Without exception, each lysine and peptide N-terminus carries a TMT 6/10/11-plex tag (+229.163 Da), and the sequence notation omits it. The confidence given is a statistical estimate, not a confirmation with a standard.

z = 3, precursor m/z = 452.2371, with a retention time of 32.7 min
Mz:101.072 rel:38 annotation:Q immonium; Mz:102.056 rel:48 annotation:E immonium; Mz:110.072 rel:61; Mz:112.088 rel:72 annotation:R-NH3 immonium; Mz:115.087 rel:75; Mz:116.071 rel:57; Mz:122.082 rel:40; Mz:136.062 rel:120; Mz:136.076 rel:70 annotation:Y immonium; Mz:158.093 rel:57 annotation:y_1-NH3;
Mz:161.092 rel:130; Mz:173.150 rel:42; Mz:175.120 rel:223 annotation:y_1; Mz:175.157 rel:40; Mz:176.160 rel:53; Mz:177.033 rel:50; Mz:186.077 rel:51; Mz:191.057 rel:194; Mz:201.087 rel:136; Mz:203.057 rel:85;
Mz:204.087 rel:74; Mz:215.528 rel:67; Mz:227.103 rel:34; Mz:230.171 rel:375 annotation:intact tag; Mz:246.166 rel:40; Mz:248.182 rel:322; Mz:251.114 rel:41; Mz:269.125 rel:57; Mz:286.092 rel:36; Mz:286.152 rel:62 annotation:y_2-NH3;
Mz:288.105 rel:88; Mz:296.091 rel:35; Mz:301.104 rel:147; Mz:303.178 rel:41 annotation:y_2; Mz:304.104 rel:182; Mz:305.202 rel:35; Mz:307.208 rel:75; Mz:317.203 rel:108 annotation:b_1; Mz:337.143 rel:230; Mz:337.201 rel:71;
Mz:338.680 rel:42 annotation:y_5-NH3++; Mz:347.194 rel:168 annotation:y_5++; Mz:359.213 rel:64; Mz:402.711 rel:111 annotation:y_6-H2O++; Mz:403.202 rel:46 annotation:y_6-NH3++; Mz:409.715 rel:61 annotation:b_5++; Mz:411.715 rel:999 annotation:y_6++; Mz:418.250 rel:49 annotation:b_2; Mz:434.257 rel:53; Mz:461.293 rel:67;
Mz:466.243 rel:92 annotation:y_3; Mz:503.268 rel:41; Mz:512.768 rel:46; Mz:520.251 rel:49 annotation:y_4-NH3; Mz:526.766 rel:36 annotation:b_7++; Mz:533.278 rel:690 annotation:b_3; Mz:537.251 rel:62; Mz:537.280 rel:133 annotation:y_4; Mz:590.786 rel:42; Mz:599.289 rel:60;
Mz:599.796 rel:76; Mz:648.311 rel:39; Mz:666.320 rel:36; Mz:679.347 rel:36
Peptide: STDERAYQR (confident, 99%)
Theoretical neutral mass: 1353.6840 Da; Precursor mass error: +4.0 ppm; Explained intensity: 52%; Backbone bonds with an ion: 8 of 8; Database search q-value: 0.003; Taxon: Homo sapiens; Peptide ends: one end was not made by the enzyme; Order taken from the database: none

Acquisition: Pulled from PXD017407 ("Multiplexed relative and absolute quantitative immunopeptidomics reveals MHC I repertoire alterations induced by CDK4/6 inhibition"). The sample originates from Homo sapiens. Sample conditions: strain: SK-MEL-28; material: cultured cells; extract: MHC class I immunoprecipitated peptides. The digesting enzyme was trypsin. Acquisition details: instrument Q Exactive HF, fragmentation HCD.